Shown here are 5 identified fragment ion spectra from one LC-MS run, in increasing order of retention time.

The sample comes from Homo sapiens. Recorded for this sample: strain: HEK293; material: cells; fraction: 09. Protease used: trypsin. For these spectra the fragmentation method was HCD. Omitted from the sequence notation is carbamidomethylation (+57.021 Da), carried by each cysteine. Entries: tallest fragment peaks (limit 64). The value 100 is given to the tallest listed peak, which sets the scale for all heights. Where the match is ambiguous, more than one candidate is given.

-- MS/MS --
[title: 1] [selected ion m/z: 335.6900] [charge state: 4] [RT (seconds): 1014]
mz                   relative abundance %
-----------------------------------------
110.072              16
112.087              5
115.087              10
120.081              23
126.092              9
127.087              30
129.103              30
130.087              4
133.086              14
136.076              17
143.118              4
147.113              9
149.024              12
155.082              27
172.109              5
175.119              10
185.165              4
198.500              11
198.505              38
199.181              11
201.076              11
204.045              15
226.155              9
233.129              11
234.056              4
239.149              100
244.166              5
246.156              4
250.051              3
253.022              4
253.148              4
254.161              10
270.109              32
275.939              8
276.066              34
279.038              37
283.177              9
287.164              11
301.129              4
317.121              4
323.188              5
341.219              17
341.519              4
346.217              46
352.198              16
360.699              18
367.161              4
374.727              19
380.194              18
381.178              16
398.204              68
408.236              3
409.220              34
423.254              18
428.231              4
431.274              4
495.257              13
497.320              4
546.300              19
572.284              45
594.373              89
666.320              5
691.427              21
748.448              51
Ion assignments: y1 +K at 147.113 | y2 +P at 244.166 | y3 +P at 341.219 | y4 +R at 497.320 | y5 +P at 594.373 | y6 +P at 691.427 | y6(2+) at 346.217 | y7 +G at 748.448 | y7(2+) at 374.727 | y8(2+) +P at 423.254 | b2 +KP at 226.155 | b3 +G at 283.177 | b4 +D at 398.204 | b5 +P at 495.257 | y1-H2O at 129.103 | y1-NH3 at 130.087 | b3-H2O(2+) at 133.086 | b4-H2O at 380.194 | b4-NH3 at 381.178 | internal PGD at 270.109 | internal PGDP at 367.161 | internal GPPR at 408.236 | immonium R-NH3 at 112.087
Assignment: KPGDPPGPPRPPK [90%]
Neutral mass: 1338.731 Da
Residues whose order the peaks leave open: K1-P2

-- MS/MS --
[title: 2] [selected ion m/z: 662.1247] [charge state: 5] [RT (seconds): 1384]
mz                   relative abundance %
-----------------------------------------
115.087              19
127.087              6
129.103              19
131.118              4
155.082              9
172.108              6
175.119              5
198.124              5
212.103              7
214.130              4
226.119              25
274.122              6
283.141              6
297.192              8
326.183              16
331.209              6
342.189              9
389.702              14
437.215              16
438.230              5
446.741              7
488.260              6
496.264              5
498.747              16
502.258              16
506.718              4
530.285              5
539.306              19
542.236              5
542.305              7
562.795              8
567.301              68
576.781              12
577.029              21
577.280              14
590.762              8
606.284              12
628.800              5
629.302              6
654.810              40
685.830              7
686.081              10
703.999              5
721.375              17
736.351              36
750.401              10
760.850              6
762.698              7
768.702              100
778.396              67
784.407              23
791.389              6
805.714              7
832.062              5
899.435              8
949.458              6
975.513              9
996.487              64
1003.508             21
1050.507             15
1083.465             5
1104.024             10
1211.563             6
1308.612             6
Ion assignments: y1 +R at 175.119 | y3 +GV at 331.209 | y5 +PN at 542.305 | y9 at 784.407 | y10 +D at 899.435 | y11 +P at 996.487 | y11(2+) at 498.747 | y12(2+) +K at 562.795 | y21(3+) at 703.999 | y22(2+) +P at 1104.024 | y22(3+) at 736.351 | y23(3+) +P at 768.702 | b2 +GR at 214.130 | b3 +Q at 342.189 | b5 +PG at 496.264 | b6 +A at 567.301 | b8 +PG at 721.375 | b9 +G at 778.396 | b9(2+) at 389.702 | b10(2+) +P at 438.230 | b11 +Q at 1003.508 | b11(2+) at 502.258 | a6 at 539.306 | a9 at 750.401 | a11 at 975.513 | internal PG-CO at 127.087 | internal PG at 155.082 | internal QP-CO at 198.124 | internal PN at 212.103 | internal QP at 226.119 | internal QPG at 283.141 | internal PAK at 297.192 | internal PGGPQ at 437.215
Assignment: GRQPGAPGGPQPPGSDRNQCPAKPDGGGAPNGVR [99%]
Neutral mass: 3305.587 Da
Residues whose order the peaks leave open: G1-R2, P4-G5, P7-G8, G14-A22, G26-A29, P30-N31, G32-V33

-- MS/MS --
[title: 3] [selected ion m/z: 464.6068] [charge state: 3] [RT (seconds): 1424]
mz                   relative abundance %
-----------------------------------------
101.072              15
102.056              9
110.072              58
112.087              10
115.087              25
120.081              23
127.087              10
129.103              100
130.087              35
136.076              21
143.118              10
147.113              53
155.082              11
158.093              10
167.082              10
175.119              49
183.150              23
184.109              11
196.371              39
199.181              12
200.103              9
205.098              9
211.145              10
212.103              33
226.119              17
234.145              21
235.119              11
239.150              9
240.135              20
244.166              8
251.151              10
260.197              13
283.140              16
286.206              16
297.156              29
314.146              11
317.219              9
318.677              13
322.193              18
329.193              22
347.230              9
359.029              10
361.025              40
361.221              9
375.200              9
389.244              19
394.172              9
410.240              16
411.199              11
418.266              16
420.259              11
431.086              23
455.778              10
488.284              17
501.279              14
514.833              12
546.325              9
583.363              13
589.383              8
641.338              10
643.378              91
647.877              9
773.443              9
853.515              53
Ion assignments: y1 +K at 147.113 | y2 +S at 234.145 | y3 +L at 347.230 | y4 +A at 418.266 | y5 +Q at 546.325 | y6 +P at 643.378 | y6(2+) at 322.193 | y8 +PL at 853.515 | y12(2+) at 647.877 | b2 +PN at 212.103 | b3 +A at 283.140 | b4 +Q at 411.199 | b6(2+) +KP at 318.677 | y1-H2O at 129.103 | y1-NH3 at 130.087 | b4-NH3 at 394.172 | a2 at 184.109 | internal PQA at 297.156 | internal NAQ at 314.146 | internal LPQA at 410.240 | immonium Q at 101.072
Assignment: PNAQKPLPQALSK [99%]
Neutral mass: 1390.799 Da
Residues whose order the peaks leave open: none

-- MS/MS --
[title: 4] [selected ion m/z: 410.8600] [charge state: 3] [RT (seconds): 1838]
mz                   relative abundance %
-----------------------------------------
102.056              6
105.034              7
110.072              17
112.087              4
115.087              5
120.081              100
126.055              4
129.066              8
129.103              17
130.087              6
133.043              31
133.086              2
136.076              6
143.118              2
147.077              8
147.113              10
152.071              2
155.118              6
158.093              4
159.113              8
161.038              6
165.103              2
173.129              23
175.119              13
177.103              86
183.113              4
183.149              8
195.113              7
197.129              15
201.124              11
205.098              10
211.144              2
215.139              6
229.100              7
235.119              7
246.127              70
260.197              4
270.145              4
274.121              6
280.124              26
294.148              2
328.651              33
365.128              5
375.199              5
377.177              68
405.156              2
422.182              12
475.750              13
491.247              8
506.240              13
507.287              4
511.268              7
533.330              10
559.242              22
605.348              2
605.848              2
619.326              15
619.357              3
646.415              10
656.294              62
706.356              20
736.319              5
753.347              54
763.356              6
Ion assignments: y1 +R at 175.119 | y3 +CS at 422.182 | y4 +H at 559.242 | y4(2+) at 280.124 | y5 +P at 656.294 | y5(2+) at 328.651 | y6 +P at 753.347 | y6(2+) at 377.177 | b2 +GF at 205.098 | b3 +C at 365.128 | y1-NH3 at 158.093 | y3-NH3 at 405.156 | y6-NH3 at 736.319 | a2 at 177.103 | internal LP-CO at 183.149 | internal PP at 195.113 | internal LP at 211.144 | internal PH at 235.119 | internal CL-CO at 246.127 | internal CL at 274.121 | immonium H at 110.072 | immonium R-NH3 at 112.087 | immonium F at 120.081 | immonium C(cam) at 133.043
Assignment: GFCLPPHCSR [90%]
Neutral mass: 1229.558 Da
Residues whose order the peaks leave open: G1-F2, C8-S9

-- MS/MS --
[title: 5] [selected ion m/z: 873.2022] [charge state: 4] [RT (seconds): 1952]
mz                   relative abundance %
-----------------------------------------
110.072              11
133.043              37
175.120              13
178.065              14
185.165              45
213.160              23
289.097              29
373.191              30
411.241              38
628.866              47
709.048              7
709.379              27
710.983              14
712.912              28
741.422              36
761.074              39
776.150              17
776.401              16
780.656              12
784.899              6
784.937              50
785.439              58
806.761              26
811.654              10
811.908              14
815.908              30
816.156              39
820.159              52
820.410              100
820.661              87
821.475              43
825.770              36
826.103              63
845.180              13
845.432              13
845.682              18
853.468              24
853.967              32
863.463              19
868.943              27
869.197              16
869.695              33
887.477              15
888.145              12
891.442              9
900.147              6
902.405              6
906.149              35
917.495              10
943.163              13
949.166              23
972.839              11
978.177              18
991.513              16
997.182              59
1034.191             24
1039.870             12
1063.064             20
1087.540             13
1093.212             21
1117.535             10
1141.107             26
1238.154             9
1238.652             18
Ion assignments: y1 +R at 175.120 | y8 at 821.475 | y8(2+) at 411.241 | y13(2+) at 628.866 | y15(2+) +PA at 712.912 | y16(2+) +G at 741.422 | y17(2+) +S at 784.937 | y18(2+) +H at 853.468 | y19(2+) +Q at 917.495 | y22(2+) +GPH at 1063.064 | y22(3+) at 709.048 | y24(2+) +GV at 1141.107 | y24(3+) at 761.074 | y25(3+) +H at 806.761 | y26(2+) +G at 1238.154 | y26(3+) at 825.770 | y27(3+) +L at 863.463 | y29(3+) +GA at 906.149 | y30(3+) +E at 949.166 | y31(3+) +S at 978.177 | y32(3+) +G at 997.182 | y33(3+) +Q at 1039.870 | y34(3+) +C at 1093.212 | y34(4+) at 820.159 | b2 +LV at 213.160 | b3 +C at 373.191 | b9 at 902.405 | b23(2+) at 1117.535 | a2 at 185.165 | precursor-NH3(4+) at 868.943 | internal CQ at 289.097 | immonium H at 110.072 | immonium C(cam) at 133.043 | y17(2+) M+1 at 785.439 | y34(4+) M+1 at 820.410 | y34(4+) M+2 at 820.661 | y26(3+) M+1 at 826.103 | y18(2+) M+1 at 853.967 | precursor-NH3(4+) M+1 at 869.197 | y26(2+) M+1 at 1238.652
Assignment: LVCQGSEGALGHGVGPHQHSGPAPPAAVPPPRAGAR [99%]
Neutral mass: 3488.780 Da
Residues whose order the peaks leave open: L1-V2, G8-A9, G13-V14, G15-H17, P22-A23, P24-V28, P29-A35